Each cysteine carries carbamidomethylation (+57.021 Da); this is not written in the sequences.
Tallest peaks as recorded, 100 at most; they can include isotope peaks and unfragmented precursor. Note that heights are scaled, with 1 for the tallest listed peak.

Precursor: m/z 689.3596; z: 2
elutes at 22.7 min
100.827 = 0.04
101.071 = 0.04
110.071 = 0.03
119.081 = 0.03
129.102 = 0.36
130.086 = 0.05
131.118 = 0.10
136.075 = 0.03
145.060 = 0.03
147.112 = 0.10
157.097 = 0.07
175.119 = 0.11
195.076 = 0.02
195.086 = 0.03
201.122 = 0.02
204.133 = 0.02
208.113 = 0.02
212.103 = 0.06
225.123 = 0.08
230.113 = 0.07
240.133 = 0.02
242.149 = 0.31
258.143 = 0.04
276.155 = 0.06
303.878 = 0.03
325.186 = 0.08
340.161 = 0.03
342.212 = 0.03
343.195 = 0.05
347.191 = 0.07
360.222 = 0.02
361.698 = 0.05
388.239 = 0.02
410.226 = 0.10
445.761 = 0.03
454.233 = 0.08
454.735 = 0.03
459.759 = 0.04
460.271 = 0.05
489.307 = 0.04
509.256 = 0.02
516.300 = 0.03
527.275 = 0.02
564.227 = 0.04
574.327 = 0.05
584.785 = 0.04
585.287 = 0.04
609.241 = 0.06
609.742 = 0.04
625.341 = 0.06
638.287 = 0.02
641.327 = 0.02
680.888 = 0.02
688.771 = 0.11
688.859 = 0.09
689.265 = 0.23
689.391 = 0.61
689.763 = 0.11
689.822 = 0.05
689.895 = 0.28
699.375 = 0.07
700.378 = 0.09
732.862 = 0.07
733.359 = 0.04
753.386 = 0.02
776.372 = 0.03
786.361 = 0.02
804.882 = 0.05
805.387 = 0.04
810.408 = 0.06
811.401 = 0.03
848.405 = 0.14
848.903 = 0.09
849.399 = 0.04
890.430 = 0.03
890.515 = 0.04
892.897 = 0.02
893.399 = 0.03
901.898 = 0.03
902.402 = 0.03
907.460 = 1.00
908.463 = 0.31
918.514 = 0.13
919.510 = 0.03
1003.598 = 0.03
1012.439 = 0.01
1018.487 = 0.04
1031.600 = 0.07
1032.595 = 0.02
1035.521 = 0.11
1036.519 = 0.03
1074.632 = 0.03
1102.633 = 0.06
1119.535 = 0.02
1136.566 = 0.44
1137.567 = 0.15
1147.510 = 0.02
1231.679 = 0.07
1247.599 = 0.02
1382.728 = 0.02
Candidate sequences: unidentified

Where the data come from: The origin of the sample is Homo sapiens. Sample conditions: material: right atrium biopsy; clinical group: mitral valve regurgitation; fraction: 9. The protease used was trypsin. These are HCD spectra acquired on Q Exactive.